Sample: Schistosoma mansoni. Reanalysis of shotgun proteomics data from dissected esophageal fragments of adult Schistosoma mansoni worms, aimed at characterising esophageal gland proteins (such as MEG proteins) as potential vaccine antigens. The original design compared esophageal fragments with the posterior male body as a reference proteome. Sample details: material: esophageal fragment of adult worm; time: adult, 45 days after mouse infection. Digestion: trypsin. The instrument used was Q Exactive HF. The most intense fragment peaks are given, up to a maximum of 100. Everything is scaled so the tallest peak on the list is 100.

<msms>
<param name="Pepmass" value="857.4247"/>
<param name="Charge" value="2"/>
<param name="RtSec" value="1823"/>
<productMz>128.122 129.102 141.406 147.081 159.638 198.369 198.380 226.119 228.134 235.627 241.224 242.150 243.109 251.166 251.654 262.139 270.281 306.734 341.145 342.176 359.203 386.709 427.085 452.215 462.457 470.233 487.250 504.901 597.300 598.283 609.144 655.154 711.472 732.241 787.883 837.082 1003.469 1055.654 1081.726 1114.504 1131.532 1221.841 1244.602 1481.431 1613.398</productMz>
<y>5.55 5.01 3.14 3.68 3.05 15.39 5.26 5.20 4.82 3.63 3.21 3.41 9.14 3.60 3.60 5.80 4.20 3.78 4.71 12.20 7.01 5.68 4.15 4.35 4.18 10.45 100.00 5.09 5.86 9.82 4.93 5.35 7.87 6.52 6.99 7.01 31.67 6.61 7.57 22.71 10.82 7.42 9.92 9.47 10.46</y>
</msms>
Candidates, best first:
  INNQLQSSDVQPQDK	confident, 99%
Molecular formula: C70H116N22O28
Theoretical neutral mass: 1712.8329 Da
Matched intensity: 60%
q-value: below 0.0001
Source protein: Lysophospholipid acyltransferase 7 (A0A3Q0KR61)
Residues: 125-139
Taxon: Schistosoma mansoni
Neutral mass: 1712.835 Da
Residues the ladder does not order: I1-N2, S7-Q11, P12-Q13, D14-K15
Labelled peaks: 262.139: y2+, 487.250: y4+, 1003.469: y9+, 1131.532: y10+, 1244.602: y11+, 228.134: b2+, 342.176: b3+, 470.233: b4+, 129.102: y1-H2O+, 597.300: y5-H2O+, 598.283: y5-NH3+, 1114.504: y10-NH3+, 226.119: int. QP, 242.150: int. QL, 243.109: int. NQ, 341.145: int. PQD